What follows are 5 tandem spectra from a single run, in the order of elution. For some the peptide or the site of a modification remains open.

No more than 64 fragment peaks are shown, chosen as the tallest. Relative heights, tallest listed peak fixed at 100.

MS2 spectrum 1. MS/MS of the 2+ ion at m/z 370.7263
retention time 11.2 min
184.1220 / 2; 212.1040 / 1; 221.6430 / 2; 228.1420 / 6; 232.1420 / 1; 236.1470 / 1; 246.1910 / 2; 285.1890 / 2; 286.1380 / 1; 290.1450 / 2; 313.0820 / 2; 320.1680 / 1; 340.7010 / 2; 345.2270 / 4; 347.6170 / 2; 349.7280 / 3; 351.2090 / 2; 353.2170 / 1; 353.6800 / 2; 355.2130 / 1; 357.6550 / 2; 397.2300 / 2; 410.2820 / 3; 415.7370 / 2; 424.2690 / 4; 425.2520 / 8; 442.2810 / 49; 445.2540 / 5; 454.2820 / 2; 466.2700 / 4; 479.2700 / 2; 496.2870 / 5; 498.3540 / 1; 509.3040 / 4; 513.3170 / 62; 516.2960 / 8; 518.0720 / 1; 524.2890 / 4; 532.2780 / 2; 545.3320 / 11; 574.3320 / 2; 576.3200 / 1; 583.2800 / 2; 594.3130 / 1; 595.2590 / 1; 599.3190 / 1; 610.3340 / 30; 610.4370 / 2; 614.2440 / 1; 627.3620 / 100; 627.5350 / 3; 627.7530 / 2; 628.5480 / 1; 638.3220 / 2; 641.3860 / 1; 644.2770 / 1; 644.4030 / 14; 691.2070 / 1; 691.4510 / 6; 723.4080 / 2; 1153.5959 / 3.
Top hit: INAPIGR
Chance of being right: 95%
Share of listed intensity explained: 66% | Bond coverage: 5 of 6 | Species: Phytophthora nicotianae
Annotation: y(4)^2 at 221.6430; y(2) at 232.1420; y(3) at 345.2270; y(4)-H2O at 424.2690; y(4)-NH3 at 425.2520; y(4) at 442.2810; y(5)-NH3 at 496.2870; y(5) at 513.3170; y(6)-NH3 at 610.3340; y(6) at 627.3620

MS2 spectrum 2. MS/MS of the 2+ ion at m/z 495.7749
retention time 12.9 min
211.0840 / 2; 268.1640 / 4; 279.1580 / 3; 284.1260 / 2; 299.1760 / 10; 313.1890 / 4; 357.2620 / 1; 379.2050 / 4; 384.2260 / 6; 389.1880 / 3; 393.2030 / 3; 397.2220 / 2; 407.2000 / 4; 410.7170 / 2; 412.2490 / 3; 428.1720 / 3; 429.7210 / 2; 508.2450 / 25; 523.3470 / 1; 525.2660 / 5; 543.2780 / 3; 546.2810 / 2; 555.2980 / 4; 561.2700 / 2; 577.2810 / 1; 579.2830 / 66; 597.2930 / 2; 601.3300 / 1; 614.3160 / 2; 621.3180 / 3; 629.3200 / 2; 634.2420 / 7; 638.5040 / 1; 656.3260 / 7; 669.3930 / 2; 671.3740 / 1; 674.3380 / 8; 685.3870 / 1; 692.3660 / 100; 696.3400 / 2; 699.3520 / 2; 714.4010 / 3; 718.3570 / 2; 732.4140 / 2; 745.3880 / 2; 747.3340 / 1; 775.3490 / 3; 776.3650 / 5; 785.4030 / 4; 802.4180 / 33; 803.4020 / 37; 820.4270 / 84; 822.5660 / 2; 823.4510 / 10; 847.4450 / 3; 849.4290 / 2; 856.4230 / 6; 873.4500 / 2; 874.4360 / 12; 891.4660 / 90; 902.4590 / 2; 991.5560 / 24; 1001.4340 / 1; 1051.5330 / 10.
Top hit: VAQLATEMK
Chance of being right: 90%
Share of listed intensity explained: 74% | Bond coverage: 6 of 8
Annotation: b(3) at 299.1760; internal-AQL at 313.1890; internal-AQLA at 384.2260; y(3)-H2O at 389.1880; y(3) at 407.2000; y(7)^2 at 410.7170; y(4) at 508.2450; y(5)-H2O at 561.2700; y(5) at 579.2830; y(6) at 692.3660; y(7)-H2O at 802.4180; y(7)-NH3 at 803.4020; y(7) at 820.4270; y(8)-H2O at 873.4500; y(8)-NH3 at 874.4360; y(8) at 891.4660

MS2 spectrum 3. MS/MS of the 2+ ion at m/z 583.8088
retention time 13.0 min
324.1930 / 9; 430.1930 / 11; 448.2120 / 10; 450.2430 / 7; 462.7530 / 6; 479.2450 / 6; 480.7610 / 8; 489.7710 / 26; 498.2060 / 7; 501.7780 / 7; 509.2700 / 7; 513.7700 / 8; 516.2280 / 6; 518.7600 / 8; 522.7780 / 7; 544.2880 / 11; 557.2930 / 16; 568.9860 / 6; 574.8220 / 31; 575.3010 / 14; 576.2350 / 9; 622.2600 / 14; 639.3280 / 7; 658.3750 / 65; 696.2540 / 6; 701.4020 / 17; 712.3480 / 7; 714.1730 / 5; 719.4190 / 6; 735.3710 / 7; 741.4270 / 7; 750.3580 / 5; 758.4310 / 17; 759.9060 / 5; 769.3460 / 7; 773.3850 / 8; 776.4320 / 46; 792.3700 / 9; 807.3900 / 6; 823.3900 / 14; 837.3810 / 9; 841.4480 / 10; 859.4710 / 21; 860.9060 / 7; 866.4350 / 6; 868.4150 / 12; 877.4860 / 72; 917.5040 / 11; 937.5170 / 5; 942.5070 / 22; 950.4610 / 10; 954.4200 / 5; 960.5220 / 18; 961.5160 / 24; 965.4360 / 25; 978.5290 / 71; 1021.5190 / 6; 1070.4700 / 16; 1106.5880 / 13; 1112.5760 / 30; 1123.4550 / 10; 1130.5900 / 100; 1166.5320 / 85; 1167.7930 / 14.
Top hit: unassigned

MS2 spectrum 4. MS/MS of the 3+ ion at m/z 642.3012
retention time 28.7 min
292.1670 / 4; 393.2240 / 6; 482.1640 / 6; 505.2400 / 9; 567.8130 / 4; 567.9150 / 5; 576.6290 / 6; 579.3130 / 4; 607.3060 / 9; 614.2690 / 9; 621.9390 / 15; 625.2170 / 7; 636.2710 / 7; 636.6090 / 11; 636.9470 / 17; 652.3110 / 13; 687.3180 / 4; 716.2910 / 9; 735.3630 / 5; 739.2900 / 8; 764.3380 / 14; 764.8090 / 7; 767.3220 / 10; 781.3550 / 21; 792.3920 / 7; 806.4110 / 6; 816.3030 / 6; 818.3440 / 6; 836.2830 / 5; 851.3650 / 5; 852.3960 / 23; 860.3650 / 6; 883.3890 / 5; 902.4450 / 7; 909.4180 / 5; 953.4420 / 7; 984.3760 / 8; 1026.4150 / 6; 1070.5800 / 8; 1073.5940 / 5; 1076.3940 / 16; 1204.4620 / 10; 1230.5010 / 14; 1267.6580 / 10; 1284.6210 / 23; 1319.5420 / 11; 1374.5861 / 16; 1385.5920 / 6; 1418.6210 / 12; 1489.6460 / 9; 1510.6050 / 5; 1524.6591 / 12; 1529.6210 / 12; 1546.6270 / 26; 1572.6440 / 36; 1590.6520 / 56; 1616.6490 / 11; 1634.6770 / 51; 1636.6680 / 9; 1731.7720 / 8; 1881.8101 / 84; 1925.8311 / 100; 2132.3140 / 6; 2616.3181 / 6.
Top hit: unidentified

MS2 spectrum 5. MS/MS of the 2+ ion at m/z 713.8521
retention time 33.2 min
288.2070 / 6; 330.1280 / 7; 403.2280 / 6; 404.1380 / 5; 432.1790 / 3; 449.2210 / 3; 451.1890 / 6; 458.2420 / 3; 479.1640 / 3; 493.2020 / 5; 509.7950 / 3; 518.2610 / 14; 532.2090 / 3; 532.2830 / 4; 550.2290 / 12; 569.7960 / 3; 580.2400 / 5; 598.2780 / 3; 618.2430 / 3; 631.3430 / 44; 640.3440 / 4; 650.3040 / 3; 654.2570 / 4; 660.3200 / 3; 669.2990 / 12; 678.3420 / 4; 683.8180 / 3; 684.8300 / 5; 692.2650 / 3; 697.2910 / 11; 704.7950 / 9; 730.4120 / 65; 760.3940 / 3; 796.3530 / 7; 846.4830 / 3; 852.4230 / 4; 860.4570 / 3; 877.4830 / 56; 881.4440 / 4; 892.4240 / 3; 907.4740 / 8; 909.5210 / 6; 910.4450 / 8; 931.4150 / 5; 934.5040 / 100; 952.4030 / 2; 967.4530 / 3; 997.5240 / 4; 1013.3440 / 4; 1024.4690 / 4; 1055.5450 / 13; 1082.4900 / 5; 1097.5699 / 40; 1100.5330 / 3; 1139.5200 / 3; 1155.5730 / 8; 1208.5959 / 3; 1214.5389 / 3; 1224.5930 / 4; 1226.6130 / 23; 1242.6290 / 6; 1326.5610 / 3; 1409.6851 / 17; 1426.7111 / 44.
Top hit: AEEYDFVLGDIR
Chance of being right: 60%
Annotation: y(2) at 288.2070; b(3) at 330.1280; y(3) at 403.2280; b(4) at 493.2020; y(11)^2 at 678.3420; y(8) at 934.5040; b(8) at 967.4530; b(9) at 1024.4690; y(9) at 1097.5699; y(10)-H2O at 1208.5959; y(10) at 1226.6130

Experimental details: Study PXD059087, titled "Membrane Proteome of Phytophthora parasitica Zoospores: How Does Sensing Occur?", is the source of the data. Organism of origin: Phytophthora nicotianae. Experimental condition: material: zoospore flagella membrane fraction; time: zoospore stage; medium: V8 liquid medium, then 2% water agar for 7 days, zoospores released in water; extract: membrane-enriched (Mem-PER), SDS-PAGE gel band in-gel tryptic digest. The protease used was trypsin. The peptides were measured on timsTOF Pro.